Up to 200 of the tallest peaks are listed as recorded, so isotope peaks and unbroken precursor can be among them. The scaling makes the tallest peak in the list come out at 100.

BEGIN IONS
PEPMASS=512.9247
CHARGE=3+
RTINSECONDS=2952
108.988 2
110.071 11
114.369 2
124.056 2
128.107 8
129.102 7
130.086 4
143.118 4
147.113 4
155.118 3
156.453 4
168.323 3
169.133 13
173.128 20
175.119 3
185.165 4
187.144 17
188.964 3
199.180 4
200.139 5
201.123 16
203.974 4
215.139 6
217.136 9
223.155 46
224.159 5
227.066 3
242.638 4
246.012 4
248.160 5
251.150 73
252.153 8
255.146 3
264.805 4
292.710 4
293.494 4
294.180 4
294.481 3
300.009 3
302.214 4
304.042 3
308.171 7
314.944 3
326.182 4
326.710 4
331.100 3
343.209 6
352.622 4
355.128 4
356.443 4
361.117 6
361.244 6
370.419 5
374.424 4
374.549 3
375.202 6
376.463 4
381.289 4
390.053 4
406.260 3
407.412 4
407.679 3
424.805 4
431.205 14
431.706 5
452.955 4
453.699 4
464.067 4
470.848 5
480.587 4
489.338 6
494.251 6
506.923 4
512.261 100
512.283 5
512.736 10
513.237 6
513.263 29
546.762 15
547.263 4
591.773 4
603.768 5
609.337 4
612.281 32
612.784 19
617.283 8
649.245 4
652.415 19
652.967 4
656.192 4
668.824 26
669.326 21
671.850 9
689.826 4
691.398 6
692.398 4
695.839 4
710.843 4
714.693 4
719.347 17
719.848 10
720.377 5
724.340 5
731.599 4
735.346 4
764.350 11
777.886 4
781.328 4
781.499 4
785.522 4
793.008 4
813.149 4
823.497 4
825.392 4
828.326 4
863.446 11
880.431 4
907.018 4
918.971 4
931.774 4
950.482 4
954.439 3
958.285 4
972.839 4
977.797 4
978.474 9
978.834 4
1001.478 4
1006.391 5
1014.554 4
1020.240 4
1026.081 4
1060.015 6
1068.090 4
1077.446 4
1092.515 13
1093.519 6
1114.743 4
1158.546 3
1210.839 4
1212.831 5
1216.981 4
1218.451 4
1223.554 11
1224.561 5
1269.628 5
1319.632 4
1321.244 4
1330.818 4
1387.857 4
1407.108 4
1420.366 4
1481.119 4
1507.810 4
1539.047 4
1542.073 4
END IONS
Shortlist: {"VTIMNDGDSDKLTK": 0.99}
Molecular formula: C63H109N17O25S
Calculated mass: 1535.7501 Da
Mass error: +1.4 ppm
Explained intensity: 26%
Bonds covered: 11 of 13
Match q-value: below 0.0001
Assigned peaks: y1-H2O (129.102) | y1-NH3 (130.086) | y1 (147.113) | a2 (173.128) | b2 (201.123) | y2 (248.160) | internal MND (361.117) | y3 (361.244) | y4 (489.338) | precursor-H2O+++ (506.923) | y10++ (546.762) | y10++ 13C (547.263) | y11-NH3++ (603.768) | y11++ (612.281) | y11++ 13C (612.784) | y12++ (668.824) | y12++ 13C (669.326) | y6 (691.398) | y6 13C (692.398) | y13++ (719.347) | y13++ 13C (719.848) | y8 (863.446) | y9 (978.474) | y10 (1092.515) | y10 13C (1093.519) | y11 (1223.554) | y11 13C (1224.561)

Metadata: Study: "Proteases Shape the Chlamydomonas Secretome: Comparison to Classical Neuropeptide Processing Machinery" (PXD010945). Source organism: Chlamydomonas reinhardtii. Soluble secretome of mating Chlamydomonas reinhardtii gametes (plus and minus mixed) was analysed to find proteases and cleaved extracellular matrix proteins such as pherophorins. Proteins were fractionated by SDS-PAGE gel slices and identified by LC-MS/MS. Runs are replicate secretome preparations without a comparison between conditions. The proteins underwent trypsin digestion. MS used: Orbitrap Fusion.